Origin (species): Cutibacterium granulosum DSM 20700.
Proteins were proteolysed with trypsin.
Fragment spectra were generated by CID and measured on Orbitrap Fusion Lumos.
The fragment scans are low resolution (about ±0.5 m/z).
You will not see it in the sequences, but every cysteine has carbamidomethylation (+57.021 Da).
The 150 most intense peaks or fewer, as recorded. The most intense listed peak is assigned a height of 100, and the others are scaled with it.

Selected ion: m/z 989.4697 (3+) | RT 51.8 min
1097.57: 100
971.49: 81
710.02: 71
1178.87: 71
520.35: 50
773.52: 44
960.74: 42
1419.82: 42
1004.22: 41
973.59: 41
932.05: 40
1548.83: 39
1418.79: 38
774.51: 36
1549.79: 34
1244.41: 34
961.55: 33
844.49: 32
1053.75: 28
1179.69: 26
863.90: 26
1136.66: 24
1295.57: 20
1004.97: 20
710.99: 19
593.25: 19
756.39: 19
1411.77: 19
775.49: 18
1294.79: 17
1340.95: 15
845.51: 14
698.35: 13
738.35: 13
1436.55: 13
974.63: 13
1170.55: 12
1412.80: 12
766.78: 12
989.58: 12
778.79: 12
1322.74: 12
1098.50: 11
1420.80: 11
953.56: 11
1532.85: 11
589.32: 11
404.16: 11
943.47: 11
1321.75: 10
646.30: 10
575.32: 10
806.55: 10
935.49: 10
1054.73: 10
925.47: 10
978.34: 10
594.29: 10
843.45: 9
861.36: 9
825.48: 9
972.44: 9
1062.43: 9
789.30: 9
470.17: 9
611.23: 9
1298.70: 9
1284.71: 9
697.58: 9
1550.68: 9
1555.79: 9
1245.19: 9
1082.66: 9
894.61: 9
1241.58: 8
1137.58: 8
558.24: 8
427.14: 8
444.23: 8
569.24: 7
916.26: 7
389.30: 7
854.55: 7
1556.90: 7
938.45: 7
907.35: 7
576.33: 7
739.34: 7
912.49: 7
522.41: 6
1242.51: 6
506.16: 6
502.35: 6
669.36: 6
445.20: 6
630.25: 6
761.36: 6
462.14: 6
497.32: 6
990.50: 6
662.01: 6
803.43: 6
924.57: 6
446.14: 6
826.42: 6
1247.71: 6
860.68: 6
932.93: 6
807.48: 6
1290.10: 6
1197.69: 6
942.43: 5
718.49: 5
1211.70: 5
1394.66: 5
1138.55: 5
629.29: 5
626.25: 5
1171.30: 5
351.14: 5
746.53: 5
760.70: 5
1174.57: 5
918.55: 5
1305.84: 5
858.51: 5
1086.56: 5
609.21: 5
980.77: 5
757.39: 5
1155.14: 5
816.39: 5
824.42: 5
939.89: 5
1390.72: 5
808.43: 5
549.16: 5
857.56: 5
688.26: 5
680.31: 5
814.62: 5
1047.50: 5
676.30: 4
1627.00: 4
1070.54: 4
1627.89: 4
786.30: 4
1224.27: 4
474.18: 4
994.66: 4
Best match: SSGFTMYSVSGHVAHPGQYEAPMGVTLR
ID confidence: secure
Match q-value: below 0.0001; Protein match: NADH-quinone oxidoreductase subunit F (H641_05903, U1FA80); Protein positions: 244-271; Species: Cutibacterium granulosum; Residues the ladder does not order: S1-F4, Y7-S8, G17-Q18, P22-M23, G24-V25, T26-R28
Peak annotations: 389.30 -> y3; 593.25 -> b6-H2O; 594.29 -> b6-H2O iso1; 611.23 -> b6 or b18+++; 697.58 -> b14-H2O++; 710.02 -> y13++; 756.39 -> b7-H2O or y7-NH3; 773.52 -> y7; 778.79 -> y14++; 844.49 -> y8; 845.51 -> y8 iso1; 861.36 -> b8; 932.05 -> y17++; 960.74 -> y18++; 973.59 -> y9; 974.63 -> y9 iso1; 1004.22 -> y19++; 1047.50 -> b10; 1053.75 -> y20++; 1086.56 -> b11-H2O; 1136.66 -> y10; 1137.58 -> y10 iso1; 1178.87 -> y22++; 1211.70 -> b23++; 1241.58 -> b12; 1242.51 -> b12 iso1; 1244.41 -> y23++; 1247.71 -> y11-NH3; 1294.79 -> y24++; 1321.75 -> y12; 1322.74 -> b13-H2O; 1411.77 -> b14; 1412.80 -> b14 iso1; 1418.79 -> y13; 1419.82 -> y13 iso1; 1548.83 -> b15; 1549.79 -> b15 iso1; 1555.79 -> y14; 1556.90 -> y14 iso1; 1627.00 -> y15